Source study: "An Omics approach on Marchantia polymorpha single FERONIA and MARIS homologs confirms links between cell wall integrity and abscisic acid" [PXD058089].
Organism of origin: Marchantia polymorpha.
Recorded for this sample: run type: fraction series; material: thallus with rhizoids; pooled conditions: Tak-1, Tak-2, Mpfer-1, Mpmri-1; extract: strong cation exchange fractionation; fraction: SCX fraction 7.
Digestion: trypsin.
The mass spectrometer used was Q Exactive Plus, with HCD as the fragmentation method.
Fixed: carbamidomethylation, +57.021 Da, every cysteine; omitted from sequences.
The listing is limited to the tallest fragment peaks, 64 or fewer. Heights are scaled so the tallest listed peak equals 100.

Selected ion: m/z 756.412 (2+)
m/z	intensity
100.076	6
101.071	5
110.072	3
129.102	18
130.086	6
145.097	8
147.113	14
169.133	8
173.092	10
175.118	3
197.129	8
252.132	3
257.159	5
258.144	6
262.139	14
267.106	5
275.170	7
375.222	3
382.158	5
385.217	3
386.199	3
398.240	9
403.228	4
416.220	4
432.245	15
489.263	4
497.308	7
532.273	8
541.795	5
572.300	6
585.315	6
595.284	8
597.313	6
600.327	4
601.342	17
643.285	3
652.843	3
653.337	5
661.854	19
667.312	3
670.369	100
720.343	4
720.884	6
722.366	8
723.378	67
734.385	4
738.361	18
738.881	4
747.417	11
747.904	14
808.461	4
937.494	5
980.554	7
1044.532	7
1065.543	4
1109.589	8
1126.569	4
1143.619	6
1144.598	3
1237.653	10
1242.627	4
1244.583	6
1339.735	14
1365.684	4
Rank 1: ATPVVNRLEEQQK, secure, 99%
Monoisotopic mass: 1510.8104 Da; Matched intensity: 55%; Cleavages seen: 8 of 12; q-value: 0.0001; Measured neutral mass: 1510.809 Da
Annotation: 147.113 y1 +K, 275.170 y2 +Q, 403.228 y3 +Q, 532.273 y4 +E, 1044.532 y8, 1143.619 y9 +V, 572.300 y9^2, 1339.735 y11 +PV, 670.369 y11^2, 720.884 y12^2 +T, 173.092 b2 +AT, 980.554 b9, 1109.589 b10 +E, 1237.653 b11 +Q, 129.102 y1-H2O, 130.086 y1-NH3, 257.159 y2-H2O, 258.144 y2-NH3, 385.217 y3-H2O, 386.199 y3-NH3, 1126.569 y9-NH3, 661.854 y11-NH3^2, 252.132 b3-H2O, 145.097 a2, 747.417 p-H2O^2, 747.904 p-NH3^2, 169.133 int. PV-CO, 197.129 int. PV, 101.071 Imm-Q